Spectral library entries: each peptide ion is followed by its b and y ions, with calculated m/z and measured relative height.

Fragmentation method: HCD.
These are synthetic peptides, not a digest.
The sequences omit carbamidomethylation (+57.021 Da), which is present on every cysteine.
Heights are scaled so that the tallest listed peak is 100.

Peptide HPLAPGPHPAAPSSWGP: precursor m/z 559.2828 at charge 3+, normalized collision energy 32
173.0921 100% = y(2)
116.0706 87% = y(1)
523.7802 36% = b(11)^2+
235.1190 32% = b(2)
659.3386 13% = b(14)^2+
807.4260 11% = b(8)
419.2401 9% = b(4)
1046.5530 9% = b(11)
488.2616 8% = b(10)^2+
615.8226 7% = b(13)^2+
404.2166 7% = b(8)^2+
670.3671 6% = b(7)
752.3782 6% = b(15)^2+
573.3143 5% = b(6)
780.8890 5% = b(16)^2+
359.1714 3% = y(3)
452.7430 3% = b(9)^2+

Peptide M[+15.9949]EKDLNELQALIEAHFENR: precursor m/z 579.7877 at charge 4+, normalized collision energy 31
600.3120 100% = y(10)^2+
664.3413 58% = y(11)^2+
564.7935 51% = y(9)^2+
508.2514 50% = y(8)^2+
876.3768 47% = b(7)
438.6920 43% = b(7)^2+
902.4115 34% = y(7)
773.3689 28% = y(6)
702.3318 27% = y(5)
451.7094 22% = y(7)^2+
387.1881 17% = y(6)^2+
747.3342 16% = b(6)
351.6695 16% = y(5)^2+
1015.4955 16% = y(8)
289.1619 15% = y(2)
720.8834 12% = y(12)^2+
495.2340 10% = b(8)^2+
633.2913 10% = b(5)
374.1707 10% = b(6)^2+
418.2045 9% = y(3)
989.4608 8% = b(8)
559.2634 7% = b(9)^2+
1128.5796 6% = y(9)
175.1190 6% = y(1)
520.2072 5% = b(4)
785.4046 5% = y(13)^2+
594.7819 4% = b(10)^2+
277.0853 4% = b(2)
1199.6167 3% = y(10)
480.9247 2% = y(12)^3+
405.1802 2% = b(3)
376.8647 2% = y(9)^3+
561.9531 1% = y(14)^3+
1117.5194 1% = b(9)

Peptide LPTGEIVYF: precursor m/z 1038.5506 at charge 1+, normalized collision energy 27
498.2558 100% = b(5)
710.4083 91% = b(7)
611.3399 88% = b(6)
873.4716 30% = b(8)
925.4666 9% = y(8)
329.1496 7% = y(2)
211.1441 5% = b(2)
312.1918 5% = b(3)
369.2133 4% = b(4)
428.2180 2% = y(3)
541.3021 1% = y(4)
727.3661 1% = y(6)

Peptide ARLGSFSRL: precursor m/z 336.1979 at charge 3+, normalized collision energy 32
375.2350 100% = y(3)
398.2510 30% = b(4)
522.3035 26% = y(4)
228.1455 26% = b(2)
485.2831 23% = b(5)
288.2030 9% = y(2)
609.3355 7% = y(5)
132.1019 5% = y(1)
666.3569 4% = y(6)
341.2296 4% = b(3)
468.2747 4% = y(8)^2+
261.6554 2% = y(4)^2+

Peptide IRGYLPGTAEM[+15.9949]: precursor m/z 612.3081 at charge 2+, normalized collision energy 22
603.3613 100% = b(5)
621.2549 98% = y(6)
166.0532 35% = y(1)
1058.5629 34% = b(10)
929.5203 31% = b(9)
295.0958 18% = y(2)
858.4832 16% = b(8)
366.1329 12% = y(3)
529.7851 7% = b(10)^2+
490.2773 6% = b(4)
757.4355 5% = b(7)
734.3389 4% = y(7)
465.2638 4% = b(9)^2+
700.4141 3% = b(6)
467.1806 3% = y(4)
524.2021 2% = y(5)
429.7452 2% = b(8)^2+
270.1924 2% = b(2)
954.4237 1% = y(9)
327.2139 1% = b(3)
1110.5248 1% = y(10)

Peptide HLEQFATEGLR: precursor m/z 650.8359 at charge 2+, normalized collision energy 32
1050.5215 100% = y(9)
251.1503 69% = b(2)
1163.6055 42% = y(10)
921.4789 26% = y(8)
793.4203 19% = y(7)
646.3519 15% = y(6)
345.2245 12% = y(3)
175.1190 10% = y(1)
380.1928 7% = b(3)
575.3148 7% = y(5)
508.2514 5% = b(4)
655.3198 4% = b(5)
474.2671 3% = y(4)
726.3569 2% = b(6)
397.2138 2% = y(7)^2+
1013.4687 1% = b(9)
956.4472 1% = b(8)
582.3064 1% = y(10)^2+
827.4046 1% = b(7)
288.2030 1% = y(2)
1126.5527 1% = b(10)

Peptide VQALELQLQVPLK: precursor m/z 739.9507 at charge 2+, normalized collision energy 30
228.1343 100% = b(2)
357.2496 42% = y(3)
299.1714 34% = b(3)
147.1128 32% = y(1)
1251.7671 23% = y(11)
260.1969 22% = y(2)
1067.6459 14% = y(9)
825.5193 13% = y(7)
1180.7300 9% = y(10)
938.6033 9% = y(8)
697.4607 8% = y(6)
456.3181 8% = y(4)
584.3766 6% = y(5)
412.2554 6% = b(4)

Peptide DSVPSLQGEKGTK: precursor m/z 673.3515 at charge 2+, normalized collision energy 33
522.7878 100% = y(10)^2+
1044.5684 85% = y(10)
947.5156 18% = y(9)
619.3409 18% = y(6)
248.1605 16% = y(2)
203.0663 14% = b(2)
860.4836 12% = y(8)
147.1128 11% = y(1)
747.3995 9% = y(7)
433.2769 7% = y(4)
474.2614 6% = y(9)^2+
305.1819 5% = y(3)
572.3220 5% = y(11)^2+
302.1347 3% = b(3)
784.3835 3% = b(8)
430.7455 3% = y(8)^2+
1199.5902 3% = b(12)
615.8381 1% = y(12)^2+
599.3035 1% = b(6)
562.3195 1% = y(5)